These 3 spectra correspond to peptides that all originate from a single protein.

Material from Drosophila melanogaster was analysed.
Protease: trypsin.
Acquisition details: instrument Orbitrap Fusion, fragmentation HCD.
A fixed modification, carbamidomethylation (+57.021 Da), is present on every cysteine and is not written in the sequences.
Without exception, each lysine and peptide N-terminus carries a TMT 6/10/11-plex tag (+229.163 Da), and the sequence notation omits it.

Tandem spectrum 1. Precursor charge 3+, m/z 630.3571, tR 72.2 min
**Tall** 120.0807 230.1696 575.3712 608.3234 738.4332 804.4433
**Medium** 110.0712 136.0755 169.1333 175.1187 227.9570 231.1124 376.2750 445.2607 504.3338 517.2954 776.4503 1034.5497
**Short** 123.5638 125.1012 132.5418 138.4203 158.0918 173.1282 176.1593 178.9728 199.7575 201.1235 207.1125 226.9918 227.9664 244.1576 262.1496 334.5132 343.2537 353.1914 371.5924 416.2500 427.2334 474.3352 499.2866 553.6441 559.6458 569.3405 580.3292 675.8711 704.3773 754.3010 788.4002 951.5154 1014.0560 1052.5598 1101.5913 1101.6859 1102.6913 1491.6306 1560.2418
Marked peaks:
m/z 376.28: y1 +K
m/z 504.33: y2 +Q
m/z 575.37: y3 +A
m/z 738.43: y4 +Y
m/z 445.26: b2 +SQ
m/z 608.32: b3 +Y
m/z 804.44: b5 +PV
m/z 951.52: b6 +F
m/z 1052.56: b7 +T
m/z 244.16: y2-NH3^2+
m/z 1034.55: b7-H2O
m/z 580.33: a3
m/z 776.45: a5
m/z 173.13: internal TV-CO
m/z 201.12: internal TV
m/z 120.08: Imm-F
m/z 136.08: Imm-Y
m/z 230.17: intact tag
Proposed sequence: SQYPVFTVYAQK, firm

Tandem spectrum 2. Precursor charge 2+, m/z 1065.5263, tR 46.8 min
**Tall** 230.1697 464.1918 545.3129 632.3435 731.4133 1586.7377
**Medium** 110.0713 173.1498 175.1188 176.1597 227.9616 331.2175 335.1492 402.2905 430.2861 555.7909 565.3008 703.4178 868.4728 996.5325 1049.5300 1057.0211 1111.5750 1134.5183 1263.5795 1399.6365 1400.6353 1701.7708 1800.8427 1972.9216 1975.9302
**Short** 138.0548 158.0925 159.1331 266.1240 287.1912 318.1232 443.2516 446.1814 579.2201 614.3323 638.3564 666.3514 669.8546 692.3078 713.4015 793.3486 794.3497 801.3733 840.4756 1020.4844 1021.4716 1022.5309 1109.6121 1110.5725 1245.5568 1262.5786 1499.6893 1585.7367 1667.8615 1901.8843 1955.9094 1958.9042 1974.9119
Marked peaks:
m/z 175.12: y1 +R
m/z 335.15: y2 +C
m/z 464.19: y3 +E
m/z 579.22: y4 +D
m/z 692.31: y5 +L
m/z 793.35: y6 +T
m/z 1020.48: y8 +VQ
m/z 1134.52: y9 +N
m/z 1262.58: y10 +Q
m/z 1399.64: y11 +H
m/z 1585.74: y13 +SV
m/z 331.22: b1 +T
m/z 430.29: b2 +V
m/z 545.31: b3 +D
m/z 632.34: b4 +S
m/z 731.41: b5 +V
m/z 868.47: b6 +H
m/z 996.53: b7 +Q
m/z 1110.57: b8 +N
m/z 555.79: b8^2+
m/z 158.09: y1-NH3
m/z 318.12: y2-NH3
m/z 446.18: y3-H2O
m/z 1245.56: y10-NH3
m/z 614.33: b4-H2O
m/z 713.40: b5-H2O
m/z 402.29: a2
m/z 703.42: a5
m/z 840.48: a6
m/z 1057.02: prec-NH3^2+
m/z 266.12: internal HQ
m/z 110.07: Imm-H
m/z 230.17: intact tag
Proposed sequence: TVDSVHQNVQTLDECR, firm

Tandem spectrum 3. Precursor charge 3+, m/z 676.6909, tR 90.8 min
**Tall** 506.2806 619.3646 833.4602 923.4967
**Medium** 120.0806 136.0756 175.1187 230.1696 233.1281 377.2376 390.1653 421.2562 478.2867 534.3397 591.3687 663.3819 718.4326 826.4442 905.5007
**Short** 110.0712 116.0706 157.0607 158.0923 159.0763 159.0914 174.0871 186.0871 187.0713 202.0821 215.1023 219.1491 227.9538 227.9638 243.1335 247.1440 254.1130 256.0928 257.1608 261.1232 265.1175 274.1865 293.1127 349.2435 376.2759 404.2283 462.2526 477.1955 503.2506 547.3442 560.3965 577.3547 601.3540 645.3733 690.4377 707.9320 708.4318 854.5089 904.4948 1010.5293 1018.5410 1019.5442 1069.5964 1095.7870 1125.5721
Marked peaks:
m/z 175.12: y1 +R
m/z 274.19: y2 +V
m/z 421.26: y3 +F
m/z 534.34: y4 +I
m/z 663.38: y5 +E
m/z 826.44: y6 +Y
m/z 923.50: y7 +P
m/z 462.25: y7^2+
m/z 1010.53: y8 +S
m/z 377.24: b1 +F
m/z 506.28: b2 +E
m/z 619.36: b3 +I
m/z 718.43: b4 +V
m/z 833.46: b5 +D
m/z 904.49: b6 +A
m/z 1018.54: b7 +N
m/z 158.09: y1-NH3
m/z 257.16: y2-NH3
m/z 404.23: y3-NH3
m/z 645.37: y5-H2O
m/z 601.35: b3-H2O
m/z 349.24: a1
m/z 478.29: a2
m/z 591.37: a3
m/z 690.44: a4
m/z 159.08: internal DA-CO
m/z 174.09: internal NS-CO
m/z 186.09: internal AN
m/z 187.07: internal DA
m/z 202.08: internal NS
m/z 215.10: internal VD
m/z 219.15: internal FV-CO
m/z 233.13: internal PY-CO
m/z 243.13: internal EI
m/z 247.14: internal FV
m/z 261.12: internal PY
m/z 265.12: internal YE-CO
m/z 293.11: internal YE
m/z 390.17: internal PYE
m/z 477.20: internal SPYE
m/z 503.25: internal PYEI
m/z 120.08: Imm-F
m/z 136.08: Imm-Y
m/z 230.17: intact tag
m/z 905.50: b6 M+1
m/z 1019.54: b7 M+1
Proposed sequence: FEIVDANSPYEIFVR, firm

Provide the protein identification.
Morpheyus, isoform A (mey, Q9V9X1).

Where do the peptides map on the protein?
SQYPVFTVYAQK (210-221), TVDSVHQNVQTLDECR (332-347), FEIVDANSPYEIFVR (553-567).

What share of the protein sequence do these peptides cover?
43 of 774 amino acid residues (6%).